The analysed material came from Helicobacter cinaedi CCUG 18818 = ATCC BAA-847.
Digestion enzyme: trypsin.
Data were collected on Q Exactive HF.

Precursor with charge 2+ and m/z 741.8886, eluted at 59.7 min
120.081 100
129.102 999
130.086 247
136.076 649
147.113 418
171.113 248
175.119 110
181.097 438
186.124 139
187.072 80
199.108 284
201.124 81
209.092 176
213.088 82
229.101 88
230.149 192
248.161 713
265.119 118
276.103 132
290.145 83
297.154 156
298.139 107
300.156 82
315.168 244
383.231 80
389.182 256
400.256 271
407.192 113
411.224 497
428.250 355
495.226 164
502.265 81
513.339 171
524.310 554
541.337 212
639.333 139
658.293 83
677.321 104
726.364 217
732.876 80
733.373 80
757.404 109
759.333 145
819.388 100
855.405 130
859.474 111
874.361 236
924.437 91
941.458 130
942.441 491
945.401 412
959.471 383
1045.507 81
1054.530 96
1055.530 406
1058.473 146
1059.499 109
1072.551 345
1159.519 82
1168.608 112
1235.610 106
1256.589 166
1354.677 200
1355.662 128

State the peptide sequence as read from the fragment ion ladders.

The neutral mass of the precursor (m/z 741.8886, 2+) is 1481.763 Da.

In the y series, reading runs from the C-terminus and begins at water plus a proton (19.018):
y1 147.113: +128.095 = K
y2 248.161: +101.048 = T
y3 411.224: +163.063 = Y
y4 524.310: +113.086 = L/I
y5 639.333: +115.023 = perhaps D
y6 726.364: +87.031 = S
y7 855.405: +129.041 = E
y8 942.441: +87.036 = S
y9 1055.530: +113.089 = L/I
y10 1168.608: +113.078 = L/I
y(n) 1354.677: +186.069 = maybe W, or A + D, or E + G; order not shown
Interval from the last y ion to the full peptide (MH+): 128.09 = K

b-ion series, N-terminus onward, starting at 1.007 (a proton):
b2 186.124: +185.117 = maybe G + K; order not shown
b3 315.168: +129.044 = E
b4 428.250: +113.082 = L/I
b5 541.337: +113.087 = L/I
b7 757.404: +216.067 = maybe D + T, or E + S; order not shown
b9 959.471: +202.067 = maybe A + M, or D + S; order not shown
b10 1072.551: +113.080 = L/I
b11 1235.610: +163.059 = Y
Last b ion to whole peptide (MH+, less water): 229.15 = maybe K + T; order not shown

From b 186.124, y 1354.677 and the neutral mass: 57.02 = G

That gives KGELLSES{115.023}LYTK; these steps do not settle the rest. Each L may be isoleucine.

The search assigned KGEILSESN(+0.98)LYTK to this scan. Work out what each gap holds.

- N(+0.98): calculated 115.027, observed 115.023
Calculated mass 1481.761 Da; observed 1481.763 Da.

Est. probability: 99%
Fragment assignments: 129.102 -> y(1)-H2O | 248.161 -> y(2) | 136.076 -> immonium Y | 524.310 -> y(4) | 411.224 -> y(3) | 942.441 -> y(8) | 147.113 -> y(1) | 1055.530 -> y(9) | 959.471 -> b(9) | 428.250 -> b(4) | 1072.551 -> b(10) | 400.256 -> a(4) | 130.086 -> y(1)-NH3 | 315.168 -> b(3) | 726.364 -> y(6) | 541.337 -> b(5) | 1354.677 -> y(12) | 230.149 -> y(2)-H2O | 513.339 -> a(5) | 297.154 -> b(3)-H2O | 639.333 -> y(5) | 186.124 -> b(2) | 941.458 -> b(9)-H2O | 855.405 -> y(7) | 265.119 -> YT internal | 1168.608 -> y(10) | 757.404 -> b(7) | 298.139 -> b(3)-NH3 | 1235.610 -> b(11) | 1054.530 -> b(10)-H2O | 924.437 -> y(8)-H2O | 300.156 -> GEI internal | 201.124 -> LS internal | 187.072 -> GE internal | 733.373 -> parent-NH3^2+ | 732.876 -> parent-H2O^2+